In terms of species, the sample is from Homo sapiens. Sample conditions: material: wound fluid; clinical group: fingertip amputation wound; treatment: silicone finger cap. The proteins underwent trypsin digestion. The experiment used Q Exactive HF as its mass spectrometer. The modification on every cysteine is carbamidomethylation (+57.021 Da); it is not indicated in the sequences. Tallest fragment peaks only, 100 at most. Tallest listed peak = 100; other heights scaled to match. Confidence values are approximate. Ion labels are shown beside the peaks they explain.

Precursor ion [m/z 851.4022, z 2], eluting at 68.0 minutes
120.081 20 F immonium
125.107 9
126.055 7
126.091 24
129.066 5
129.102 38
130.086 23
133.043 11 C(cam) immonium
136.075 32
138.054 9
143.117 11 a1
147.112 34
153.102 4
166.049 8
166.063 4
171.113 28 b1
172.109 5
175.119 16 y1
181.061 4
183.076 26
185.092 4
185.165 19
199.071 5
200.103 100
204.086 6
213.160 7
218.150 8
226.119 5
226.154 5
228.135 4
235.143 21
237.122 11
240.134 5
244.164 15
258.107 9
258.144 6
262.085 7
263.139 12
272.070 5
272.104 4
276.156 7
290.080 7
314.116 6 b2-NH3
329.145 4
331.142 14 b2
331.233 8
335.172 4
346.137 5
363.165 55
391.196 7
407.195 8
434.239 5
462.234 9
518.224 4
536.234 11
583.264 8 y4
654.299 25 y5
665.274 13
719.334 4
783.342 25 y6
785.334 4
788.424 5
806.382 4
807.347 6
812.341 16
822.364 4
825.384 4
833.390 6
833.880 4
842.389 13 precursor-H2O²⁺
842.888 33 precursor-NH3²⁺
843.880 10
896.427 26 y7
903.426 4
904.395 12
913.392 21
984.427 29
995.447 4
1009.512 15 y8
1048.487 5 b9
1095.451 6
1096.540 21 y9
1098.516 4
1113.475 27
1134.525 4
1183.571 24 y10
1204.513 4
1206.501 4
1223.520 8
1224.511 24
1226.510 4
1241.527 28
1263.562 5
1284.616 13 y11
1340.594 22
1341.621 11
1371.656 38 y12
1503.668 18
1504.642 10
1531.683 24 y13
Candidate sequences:
  (+42.01)-KCSTSSLLEACTFR 75%
  K(+42.01)CSTSSLLEACTFR 10%
From protein: Serotransferrin (TF, P02787)